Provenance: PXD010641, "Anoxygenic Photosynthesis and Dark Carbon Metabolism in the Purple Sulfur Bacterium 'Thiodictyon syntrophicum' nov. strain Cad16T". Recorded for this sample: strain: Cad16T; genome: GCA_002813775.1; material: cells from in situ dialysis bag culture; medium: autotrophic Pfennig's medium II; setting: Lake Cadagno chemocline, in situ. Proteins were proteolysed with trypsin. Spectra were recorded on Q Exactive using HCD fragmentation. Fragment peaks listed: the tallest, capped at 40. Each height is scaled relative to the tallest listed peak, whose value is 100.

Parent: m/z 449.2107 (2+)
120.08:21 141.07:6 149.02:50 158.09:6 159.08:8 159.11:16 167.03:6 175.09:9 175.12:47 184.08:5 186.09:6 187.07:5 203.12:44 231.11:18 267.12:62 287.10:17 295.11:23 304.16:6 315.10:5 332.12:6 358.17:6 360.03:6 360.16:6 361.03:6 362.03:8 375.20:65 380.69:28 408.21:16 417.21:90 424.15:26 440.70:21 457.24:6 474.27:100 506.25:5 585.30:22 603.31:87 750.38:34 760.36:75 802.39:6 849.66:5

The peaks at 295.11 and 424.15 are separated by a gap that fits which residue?
Subtraction gives 129.04, which matches the residue mass of glutamate (E) (129.04).

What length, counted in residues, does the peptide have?
Peptide length = 7 residues.

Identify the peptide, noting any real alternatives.
M(ox)FEVAER
Estimated confidence: 0.99

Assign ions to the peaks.
120.08 imm F, 158.09 y1-NH3, 175.12 y1, 231.11 b2-CH4SO, 267.12 a2, 295.11 b2, 304.16 y2, 358.17 y3-NH3, 360.16 b3-CH4SO, 375.20 y3, 417.21 p-CH4SO²⁺, 424.15 b3, 440.70 p-NH3²⁺, 457.24 y4-NH3, 474.27 y4, 585.30 y5-H2O, 603.31 y5, 750.38 y6